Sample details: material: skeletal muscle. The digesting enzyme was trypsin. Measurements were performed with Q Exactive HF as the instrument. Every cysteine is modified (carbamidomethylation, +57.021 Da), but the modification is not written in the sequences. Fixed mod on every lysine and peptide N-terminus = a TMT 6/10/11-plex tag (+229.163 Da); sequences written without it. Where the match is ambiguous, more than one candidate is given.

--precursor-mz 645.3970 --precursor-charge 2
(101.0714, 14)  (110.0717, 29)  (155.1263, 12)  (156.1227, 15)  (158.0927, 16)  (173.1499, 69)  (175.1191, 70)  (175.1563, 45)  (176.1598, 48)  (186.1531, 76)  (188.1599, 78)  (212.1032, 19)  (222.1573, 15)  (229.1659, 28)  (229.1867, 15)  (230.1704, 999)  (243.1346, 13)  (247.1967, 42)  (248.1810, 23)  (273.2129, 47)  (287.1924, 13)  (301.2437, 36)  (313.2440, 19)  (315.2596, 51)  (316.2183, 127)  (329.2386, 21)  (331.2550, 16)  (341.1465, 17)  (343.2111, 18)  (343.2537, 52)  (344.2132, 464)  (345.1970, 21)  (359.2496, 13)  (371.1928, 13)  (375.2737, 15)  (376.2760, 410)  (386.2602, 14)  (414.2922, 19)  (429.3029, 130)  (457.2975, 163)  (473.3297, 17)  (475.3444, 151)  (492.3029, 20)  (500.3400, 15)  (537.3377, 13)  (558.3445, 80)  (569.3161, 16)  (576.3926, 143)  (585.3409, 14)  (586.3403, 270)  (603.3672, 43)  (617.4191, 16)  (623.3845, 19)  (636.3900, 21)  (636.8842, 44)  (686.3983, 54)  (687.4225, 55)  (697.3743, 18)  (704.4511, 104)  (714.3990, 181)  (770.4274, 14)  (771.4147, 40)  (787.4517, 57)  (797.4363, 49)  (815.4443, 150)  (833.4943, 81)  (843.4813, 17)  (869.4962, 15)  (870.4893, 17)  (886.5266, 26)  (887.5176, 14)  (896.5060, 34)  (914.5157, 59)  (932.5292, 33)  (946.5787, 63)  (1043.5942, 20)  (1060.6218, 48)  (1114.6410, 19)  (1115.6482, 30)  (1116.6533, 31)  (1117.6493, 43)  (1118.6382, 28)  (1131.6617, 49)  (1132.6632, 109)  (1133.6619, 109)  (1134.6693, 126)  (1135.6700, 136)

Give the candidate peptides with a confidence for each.
1) NLEQTVK - 0.99

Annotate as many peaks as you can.
376.2760 → y(1) +K
475.3444 → y(2) +V
576.3926 → y(3) +T
704.4511 → y(4) +Q
833.4943 → y(5) +E
946.5787 → y(6) +L
344.2132 → b(1) +N
457.2975 → b(2) +L
586.3403 → b(3) +E
714.3990 → b(4) +Q
815.4443 → b(5) +T
914.5157 → b(6) +V
359.2496 → y(1)-NH3
687.4225 → y(4)-NH3
569.3161 → b(3)-NH3
697.3743 → b(4)-NH3
797.4363 → b(5)-H2O
896.5060 → b(6)-H2O
316.2183 → a(1)
429.3029 → a(2)
558.3445 → a(3)
787.4517 → a(5)
886.5266 → a(6)
636.3900 → prec-H2O(2+)
636.8842 → prec-NH3(2+)
243.1346 → int LE
371.1928 → int LEQ
101.0714 → imm. Q
230.1704 → whole tag

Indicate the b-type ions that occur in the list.
b1, b2, b3, b4, b5 and b6.

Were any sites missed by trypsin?
No site was missed.